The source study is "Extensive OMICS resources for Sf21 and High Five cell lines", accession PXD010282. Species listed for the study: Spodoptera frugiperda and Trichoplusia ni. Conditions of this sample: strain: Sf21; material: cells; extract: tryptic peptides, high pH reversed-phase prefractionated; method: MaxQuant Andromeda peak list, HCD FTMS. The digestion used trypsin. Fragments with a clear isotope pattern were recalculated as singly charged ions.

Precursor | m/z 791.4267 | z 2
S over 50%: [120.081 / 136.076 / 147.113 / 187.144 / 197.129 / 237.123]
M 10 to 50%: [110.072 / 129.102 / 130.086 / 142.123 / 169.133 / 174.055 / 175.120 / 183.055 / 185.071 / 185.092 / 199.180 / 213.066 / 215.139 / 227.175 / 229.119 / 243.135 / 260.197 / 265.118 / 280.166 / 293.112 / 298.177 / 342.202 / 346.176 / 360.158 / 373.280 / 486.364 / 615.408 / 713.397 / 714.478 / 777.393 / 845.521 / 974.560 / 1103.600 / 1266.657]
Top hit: LTTYEEMVELLLK (99%)
PTMs: none; Monoisotopic mass: 1580.8371 Da; Precursor mass error: +1.1 ppm; Explained intensity: 72%; Bond coverage: 11 of 12; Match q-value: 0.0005; Taxon: Spodoptera frugiperda; Observed mass: 1580.839 Da; Peptide ends: one end was not made by the enzyme
Peaks accounted for: internal TY-CO = 237.123; Y immonium = 136.076; b2-H2O = 197.129; a2 = 187.144; y1 = 147.113; b3-H2O = 298.177; y9 = 1103.600; b2 = 215.139; internal TY = 265.118; y1-H2O = 129.102; y8 = 974.560; y1-NH3 = 130.086; y2 = 260.197; internal LL = 227.175; y4 = 486.364; internal LL-CO = 199.180; y5 = 615.408; y3 = 373.280; internal YE = 293.112; y6 = 714.478; y10 = 1266.657; internal VE = 229.119; y7 = 845.521; internal EMV = 360.158; internal EL = 243.135; internal VEL = 342.202